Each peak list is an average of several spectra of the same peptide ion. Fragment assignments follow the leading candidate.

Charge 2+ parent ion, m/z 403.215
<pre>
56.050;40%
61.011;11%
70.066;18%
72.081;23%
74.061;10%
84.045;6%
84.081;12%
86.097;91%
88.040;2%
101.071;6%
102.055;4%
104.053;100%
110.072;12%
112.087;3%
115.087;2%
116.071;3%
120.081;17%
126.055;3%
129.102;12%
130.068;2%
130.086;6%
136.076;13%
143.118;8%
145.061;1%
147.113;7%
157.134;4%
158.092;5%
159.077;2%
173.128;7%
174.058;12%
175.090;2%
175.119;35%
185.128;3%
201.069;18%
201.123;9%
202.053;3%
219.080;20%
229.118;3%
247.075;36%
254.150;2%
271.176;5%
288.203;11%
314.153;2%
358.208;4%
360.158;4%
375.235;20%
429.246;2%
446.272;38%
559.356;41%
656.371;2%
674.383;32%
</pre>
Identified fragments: 175.119 is y1 +R, 288.203 is y2 +L, 375.235 is y3 +S, 446.272 is y4 +A, 559.356 is y5 +L, 674.383 is y6 +D, 247.075 is b2 +MD, 360.158 is b3 +L, 158.092 is y1-NH3, 271.176 is y2-NH3, 358.208 is y3-NH3, 429.246 is y4-NH3, 656.371 is y6-H2O, 219.080 is a2, 157.134 is internal LA-CO, 159.077 is internal AS, 173.128 is internal SL-CO, 185.128 is internal LA, 201.123 is internal SL, 229.118 is internal DL, 86.097 is imm L/I, 88.040 is imm D, 104.053 is imm M, 112.087 is imm R-NH3
Candidates:
1. MDLASLR: high, 99%
Molecular formula: C33H60N10O11S
Share of listed intensity explained: 65%

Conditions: Sample: Escherichia coli. The technique used to fragment the peptides was HCD.